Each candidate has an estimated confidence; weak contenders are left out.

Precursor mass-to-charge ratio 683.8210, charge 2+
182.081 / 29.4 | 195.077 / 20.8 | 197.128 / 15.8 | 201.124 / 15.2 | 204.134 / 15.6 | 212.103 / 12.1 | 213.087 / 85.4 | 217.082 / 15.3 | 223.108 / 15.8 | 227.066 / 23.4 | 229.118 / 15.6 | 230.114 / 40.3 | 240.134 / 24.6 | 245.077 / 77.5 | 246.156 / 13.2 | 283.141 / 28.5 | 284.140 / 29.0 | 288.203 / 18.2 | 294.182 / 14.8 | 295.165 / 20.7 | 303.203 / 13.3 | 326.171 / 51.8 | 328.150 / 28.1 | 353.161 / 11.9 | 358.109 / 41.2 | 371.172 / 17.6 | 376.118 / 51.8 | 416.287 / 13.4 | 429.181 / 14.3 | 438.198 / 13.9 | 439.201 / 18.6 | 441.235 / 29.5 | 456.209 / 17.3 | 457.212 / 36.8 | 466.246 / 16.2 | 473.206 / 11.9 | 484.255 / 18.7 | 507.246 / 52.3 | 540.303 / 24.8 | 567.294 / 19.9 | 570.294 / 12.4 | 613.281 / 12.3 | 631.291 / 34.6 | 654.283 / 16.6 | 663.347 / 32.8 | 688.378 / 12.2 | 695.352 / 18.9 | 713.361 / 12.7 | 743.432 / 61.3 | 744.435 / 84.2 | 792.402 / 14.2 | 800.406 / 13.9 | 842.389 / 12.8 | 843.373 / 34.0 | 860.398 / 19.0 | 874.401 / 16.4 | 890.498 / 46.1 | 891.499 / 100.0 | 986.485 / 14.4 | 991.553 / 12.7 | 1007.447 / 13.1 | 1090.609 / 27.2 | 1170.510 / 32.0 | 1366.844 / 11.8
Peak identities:
ion	m/z
y1	182.081
y2	295.165
y4	507.246
y5	654.283
b2	230.114
b6	713.361
b7	860.398
b2-H2O	212.103
b2-NH3	213.087
b6-H2O	695.352
b7-H2O	842.389
b7-NH3	843.373
int. PDL	326.171
int. PWS-H2O	353.161
int. PWS	371.172
int. IM[+15.9949]PD	473.206
int. PWSI	484.255
int. PWSIM[+15.9949]	631.291
Leading candidate: TQPWSIM[+15.9949]PDLY
Reliability: confident
PTMs: oxidation on M7
Molecular formula: C63H91N13O19S
Theoretical neutral mass: 1365.6275 Da
Mass error: -0.0 ppm
Matched intensity: 29%
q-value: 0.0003
Measured neutral mass: 1365.627 Da
Peptide ends: one end was not made by the enzyme
Residues whose order the peaks leave open: T1-Q2, P3-I6, P8-D9

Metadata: The sample was obtained from Saccharomyces cerevisiae. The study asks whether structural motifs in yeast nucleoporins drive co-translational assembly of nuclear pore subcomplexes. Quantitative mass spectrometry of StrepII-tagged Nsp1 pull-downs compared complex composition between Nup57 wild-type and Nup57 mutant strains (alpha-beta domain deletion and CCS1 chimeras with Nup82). Experimental condition: material: affinity pull-down eluate. enzyme=trypsin. Instrument for these spectra: Orbitrap Fusion Lumos. Fragment peaks have been charge-reduced to 1+ wherever their charge could be determined.